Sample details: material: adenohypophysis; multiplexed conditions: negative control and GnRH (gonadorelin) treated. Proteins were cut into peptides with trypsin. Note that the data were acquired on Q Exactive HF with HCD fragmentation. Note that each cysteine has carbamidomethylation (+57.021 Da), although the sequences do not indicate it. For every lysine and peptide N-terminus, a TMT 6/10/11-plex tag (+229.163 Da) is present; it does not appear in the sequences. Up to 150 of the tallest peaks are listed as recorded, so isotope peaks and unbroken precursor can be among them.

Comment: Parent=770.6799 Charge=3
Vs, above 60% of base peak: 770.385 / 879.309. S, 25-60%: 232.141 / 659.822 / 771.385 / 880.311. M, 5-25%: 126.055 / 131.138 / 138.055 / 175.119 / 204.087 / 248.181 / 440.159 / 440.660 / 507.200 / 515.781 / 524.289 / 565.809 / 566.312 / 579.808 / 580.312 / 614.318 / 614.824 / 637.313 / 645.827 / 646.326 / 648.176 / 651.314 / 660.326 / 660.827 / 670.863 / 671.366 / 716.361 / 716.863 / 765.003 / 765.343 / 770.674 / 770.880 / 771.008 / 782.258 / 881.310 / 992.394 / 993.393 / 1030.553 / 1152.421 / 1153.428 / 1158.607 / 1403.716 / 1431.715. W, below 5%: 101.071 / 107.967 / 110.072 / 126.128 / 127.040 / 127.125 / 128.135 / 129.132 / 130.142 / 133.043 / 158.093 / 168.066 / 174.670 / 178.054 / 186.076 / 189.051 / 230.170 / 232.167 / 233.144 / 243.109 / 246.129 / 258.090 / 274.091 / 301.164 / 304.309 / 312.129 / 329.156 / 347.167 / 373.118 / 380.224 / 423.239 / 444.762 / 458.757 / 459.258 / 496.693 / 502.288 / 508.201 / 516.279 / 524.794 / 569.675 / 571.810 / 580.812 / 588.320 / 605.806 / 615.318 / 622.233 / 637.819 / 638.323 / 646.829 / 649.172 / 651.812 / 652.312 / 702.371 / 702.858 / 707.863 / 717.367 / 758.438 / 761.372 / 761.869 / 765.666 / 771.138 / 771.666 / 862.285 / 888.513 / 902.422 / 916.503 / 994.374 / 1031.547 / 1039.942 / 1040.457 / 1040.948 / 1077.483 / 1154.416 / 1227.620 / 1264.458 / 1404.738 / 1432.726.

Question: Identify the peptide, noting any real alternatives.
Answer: RATAESANQCLPCDCN(deam)GR - firm, 99%

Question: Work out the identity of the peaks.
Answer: 175.12 (y1); 232.14 (y2); 347.17 (y3); 507.20 (y4); 622.23 (y5); 782.26 (y6); 879.31 (y7); 440.16 (y7++); 992.39 (y8); 1152.42 (y9); 758.44 (b5); 423.24 (b6++); 916.50 (b7); 458.76 (b7++); 1030.55 (b8); 515.78 (b8++); 1158.61 (b9); 579.81 (b9++); 659.82 (b10++); 1431.72 (b11); 716.36 (b11++); 902.42 (b14++); 1039.94 (b16++); 158.09 (y1-NH3); 329.16 (y3-H2O); 862.29 (y7-NH3); 651.31 (b10-NH3++); 888.51 (a7); 765.00 (parent-NH3+++); 243.11 (internal-NQ); 258.09 (internal-PC); 373.12 (internal-PCD); 648.18 (internal-PCDCN(deam)); 101.07 (immonium Q); 133.04 (immonium C(cam)); 230.17 (whole tag); 126.13 (tag reporter); 127.13 (tag reporter); 128.14 (tag reporter); 129.13 (tag reporter); 130.14 (tag reporter); 131.14 (tag reporter); 233.14 (y2 M+1); 440.66 (y7++ M+1); 459.26 (b7++ M+1); 508.20 (y4 M+1); 516.28 (b8++ M+1); 580.31 (b9++ M+1); 580.81 (b9++ M+2); 651.81 (b10-NH3++ M+1); 652.31 (b10-NH3++ M+2); 660.33 (b10++ M+1); 660.83 (b10++ M+2); 716.86 (b11++ M+1); 717.37 (b11++ M+2); 765.34 (parent-NH3+++ M+1); 880.31 (y7 M+1); 881.31 (y7 M+2); 993.39 (y8 M+1); 1031.55 (b8 M+1); 1153.43 (y9 M+1); 1432.73 (b11 M+1)

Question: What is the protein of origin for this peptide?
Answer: Laminin subunit gamma-1 (Lamc1, F1MAA7), residues 328 to 345.

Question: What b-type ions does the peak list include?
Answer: b5, b6, b7, b8, b9, b10, b11, b14 and b16.

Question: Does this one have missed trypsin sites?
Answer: Missed cleavage count: 1; located after R1.

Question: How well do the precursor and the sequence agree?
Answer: The m/z should be 770.6789 in theory, so the error is +1.2 ppm.